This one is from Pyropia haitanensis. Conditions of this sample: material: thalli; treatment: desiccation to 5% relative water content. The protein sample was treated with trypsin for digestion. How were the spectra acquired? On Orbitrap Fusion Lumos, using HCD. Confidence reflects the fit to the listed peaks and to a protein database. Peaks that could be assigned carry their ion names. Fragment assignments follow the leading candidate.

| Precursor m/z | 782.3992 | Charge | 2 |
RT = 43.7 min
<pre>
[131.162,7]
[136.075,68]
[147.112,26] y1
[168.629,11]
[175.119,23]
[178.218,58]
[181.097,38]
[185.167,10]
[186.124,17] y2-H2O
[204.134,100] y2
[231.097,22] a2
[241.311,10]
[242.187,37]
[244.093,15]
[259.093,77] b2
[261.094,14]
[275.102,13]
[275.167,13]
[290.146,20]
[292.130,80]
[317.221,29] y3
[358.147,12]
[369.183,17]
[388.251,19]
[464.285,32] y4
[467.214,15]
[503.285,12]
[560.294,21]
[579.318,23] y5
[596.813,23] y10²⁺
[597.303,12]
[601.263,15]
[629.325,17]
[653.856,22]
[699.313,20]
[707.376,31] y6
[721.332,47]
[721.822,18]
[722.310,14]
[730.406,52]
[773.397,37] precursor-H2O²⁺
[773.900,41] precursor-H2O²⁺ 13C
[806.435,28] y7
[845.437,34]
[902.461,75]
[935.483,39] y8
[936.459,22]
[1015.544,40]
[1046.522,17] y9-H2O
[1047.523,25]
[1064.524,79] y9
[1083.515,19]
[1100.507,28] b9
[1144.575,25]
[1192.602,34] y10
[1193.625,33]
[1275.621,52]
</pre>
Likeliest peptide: EELKEEVQDFLGK - very strong
PTMs: none | Protein match: Uncharacterized protein (I4F81_012434, A0ACC3CIG6) | Location: 178-190 | Residues whose order the peaks leave open: none